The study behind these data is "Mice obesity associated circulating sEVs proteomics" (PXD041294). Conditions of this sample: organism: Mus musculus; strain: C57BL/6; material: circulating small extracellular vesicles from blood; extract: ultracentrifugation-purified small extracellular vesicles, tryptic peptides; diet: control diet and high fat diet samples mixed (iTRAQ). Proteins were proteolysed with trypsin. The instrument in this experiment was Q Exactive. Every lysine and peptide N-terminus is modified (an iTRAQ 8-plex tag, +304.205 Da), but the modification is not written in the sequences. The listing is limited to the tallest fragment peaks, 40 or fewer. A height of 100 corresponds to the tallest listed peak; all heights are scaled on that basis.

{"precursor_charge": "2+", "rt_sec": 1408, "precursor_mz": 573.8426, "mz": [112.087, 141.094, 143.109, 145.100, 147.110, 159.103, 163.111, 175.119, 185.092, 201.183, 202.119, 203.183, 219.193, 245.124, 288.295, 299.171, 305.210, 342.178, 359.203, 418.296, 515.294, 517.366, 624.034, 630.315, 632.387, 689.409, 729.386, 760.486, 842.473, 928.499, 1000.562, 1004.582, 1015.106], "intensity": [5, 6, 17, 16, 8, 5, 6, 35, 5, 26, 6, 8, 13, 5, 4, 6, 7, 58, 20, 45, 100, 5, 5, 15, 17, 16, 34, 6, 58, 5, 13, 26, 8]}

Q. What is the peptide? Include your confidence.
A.
1. LVDGVPSR (99%)

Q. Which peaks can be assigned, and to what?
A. 112.09 [imm. R-NH3], 175.12 [y1], 185.09 [int(PS)], 245.12 [y2-NH3], 305.21 [intact tag], 342.18 [y3-NH3], 359.20 [y3], 418.30 [b1], 515.29 [y5], 517.37 [b2], 630.32 [y6], 632.39 [b3], 689.41 [b4], 729.39 [y7]

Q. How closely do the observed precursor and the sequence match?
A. Calculated m/z: 573.8428; error: -0.4 ppm.

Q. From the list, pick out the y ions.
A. y1, y3, y5, y6 and y7.

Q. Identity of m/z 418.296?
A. The signal at m/z 418.296 is annotated b1: the first residue (L), charge 1+.

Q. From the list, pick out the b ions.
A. b1, b2, b3 and b4.